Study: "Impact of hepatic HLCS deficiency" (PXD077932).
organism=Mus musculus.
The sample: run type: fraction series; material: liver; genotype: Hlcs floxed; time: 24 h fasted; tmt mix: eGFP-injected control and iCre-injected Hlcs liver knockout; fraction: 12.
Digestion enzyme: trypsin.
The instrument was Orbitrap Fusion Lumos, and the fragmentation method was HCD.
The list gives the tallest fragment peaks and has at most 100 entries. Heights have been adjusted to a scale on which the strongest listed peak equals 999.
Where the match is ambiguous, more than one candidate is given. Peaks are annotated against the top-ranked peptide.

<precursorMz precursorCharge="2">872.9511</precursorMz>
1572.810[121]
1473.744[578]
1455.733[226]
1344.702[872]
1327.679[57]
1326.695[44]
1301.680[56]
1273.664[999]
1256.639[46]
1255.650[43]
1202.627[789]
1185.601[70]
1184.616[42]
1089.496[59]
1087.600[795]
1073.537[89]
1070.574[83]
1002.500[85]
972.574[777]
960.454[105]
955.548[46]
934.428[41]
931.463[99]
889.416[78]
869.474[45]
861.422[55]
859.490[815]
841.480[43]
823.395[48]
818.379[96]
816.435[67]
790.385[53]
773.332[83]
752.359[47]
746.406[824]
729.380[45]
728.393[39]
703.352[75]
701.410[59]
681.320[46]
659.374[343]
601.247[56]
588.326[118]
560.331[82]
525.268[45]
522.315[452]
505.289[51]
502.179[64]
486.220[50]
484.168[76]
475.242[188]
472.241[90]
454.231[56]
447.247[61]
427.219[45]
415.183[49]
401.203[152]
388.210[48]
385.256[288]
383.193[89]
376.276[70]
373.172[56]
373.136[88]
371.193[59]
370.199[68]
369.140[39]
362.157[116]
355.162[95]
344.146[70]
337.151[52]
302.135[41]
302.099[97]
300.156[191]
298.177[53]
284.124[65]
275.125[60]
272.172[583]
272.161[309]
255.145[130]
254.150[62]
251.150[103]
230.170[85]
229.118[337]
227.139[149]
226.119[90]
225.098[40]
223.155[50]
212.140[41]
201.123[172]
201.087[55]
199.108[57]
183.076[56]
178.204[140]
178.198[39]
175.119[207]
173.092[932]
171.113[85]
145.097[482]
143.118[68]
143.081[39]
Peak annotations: [(175.119, "y(1) +R"), (272.172, "y(2) +P"), (385.256, "y(3) +L"), (522.315, "y(4) +H"), (659.374, "y(5) +H"), (746.406, "y(6) +S"), (859.490, "y(7) +I"), (972.574, "y(8) +I"), (1087.600, "y(9) +D"), (1202.627, "y(10) +D"), (1273.664, "y(11) +A"), (1344.702, "y(12) +A"), (1572.810, "y(14) +VE"), (173.092, "b(2) +TA"), (272.161, "b(3) +V"), (401.203, "b(4) +E"), (472.241, "b(5) +A"), (773.332, "b(8) +ADD"), (1473.744, "b(14)"), (255.145, "y(2)-NH3"), (505.289, "y(4)-NH3"), (728.393, "y(6)-H2O"), (729.380, "y(6)-NH3"), (841.480, "y(7)-H2O"), (955.548, "y(8)-NH3"), (1070.574, "y(9)-NH3"), (1184.616, "y(10)-H2O"), (1185.601, "y(10)-NH3"), (1255.650, "y(11)-H2O"), (1256.639, "y(11)-NH3"), (1326.695, "y(12)-H2O"), (1327.679, "y(12)-NH3"), (254.150, "b(3)-H2O"), (383.193, "b(4)-H2O"), (454.231, "b(5)-H2O"), (525.268, "b(6)-H2O"), (1455.733, "b(14)-H2O"), (145.097, "a(2)"), (143.081, "int. AA"), (143.118, "int. AV-CO"), (171.113, "int. AV"), (183.076, "int. EA-H2O"), (201.087, "int. EA"), (201.123, "int. IS"), (223.155, "int. HL-CO"), (225.098, "int. SH"), (229.118, "int. VE"), (251.150, "int. HL"), (275.125, "int. HH"), (300.156, "int. AVE"), (302.099, "int. ADD"), (344.146, "int. DDI"), (362.157, "int. SHH"), (371.193, "int. AVEA"), (373.136, "int. AADD"), (388.210, "int. HHL"), (415.183, "int. ADDI"), (475.242, "int. ISHH")]
Hits:
#1 TAVEAADDIISHHLPR, probability 99%
Mods: none
Molecular formula: C75H121N23O25
Calculated monoisotopic mass: 1743.8904 Da
Bond coverage: 14 of 15
Taxon: Mus musculus
Residues whose order the peaks leave open: T1-A2